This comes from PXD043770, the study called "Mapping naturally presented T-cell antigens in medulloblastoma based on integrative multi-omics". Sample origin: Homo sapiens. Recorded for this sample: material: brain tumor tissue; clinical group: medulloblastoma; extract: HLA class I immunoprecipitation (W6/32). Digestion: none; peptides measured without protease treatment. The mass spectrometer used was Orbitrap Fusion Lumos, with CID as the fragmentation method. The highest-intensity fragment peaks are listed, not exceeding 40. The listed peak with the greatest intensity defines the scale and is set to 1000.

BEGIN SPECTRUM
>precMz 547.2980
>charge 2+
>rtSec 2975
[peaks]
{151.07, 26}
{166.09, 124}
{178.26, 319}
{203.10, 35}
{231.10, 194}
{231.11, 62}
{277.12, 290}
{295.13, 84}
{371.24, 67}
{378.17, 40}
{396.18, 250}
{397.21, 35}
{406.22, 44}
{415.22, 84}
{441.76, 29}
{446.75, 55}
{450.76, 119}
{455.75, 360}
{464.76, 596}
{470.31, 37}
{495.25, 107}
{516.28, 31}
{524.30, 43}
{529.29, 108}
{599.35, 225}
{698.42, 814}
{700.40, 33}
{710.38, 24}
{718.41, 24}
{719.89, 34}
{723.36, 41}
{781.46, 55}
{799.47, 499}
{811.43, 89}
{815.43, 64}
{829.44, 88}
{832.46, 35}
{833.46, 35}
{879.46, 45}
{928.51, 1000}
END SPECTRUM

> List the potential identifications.
LTRVEVTEF
Probability: 99%

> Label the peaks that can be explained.
y1 166.09, int(TE-CO) 203.10, int(TE) 231.10, y2-H2O 277.12, y2 295.13, b3 371.24, y3-H2O 378.17, y3 396.18, b8-H2O²⁺ 455.75, b8²⁺ 464.76, b4 470.31, y4 495.25, b5 599.35, b6 698.42, y6 723.36, b7-H2O 781.46, b7 799.47, y7 879.46, b8 928.51

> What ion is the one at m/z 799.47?
m/z 799.47 corresponds to b7, i.e. the first 7 residues (LTRVEVT), charge 1+.

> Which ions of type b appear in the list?
b3, b4, b5, b6, b7 and b8.

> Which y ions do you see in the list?
y1, y2, y3, y4, y6 and y7.

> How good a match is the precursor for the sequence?
The theoretical value, m/z 547.2980, yields a relative error of -0.1 ppm.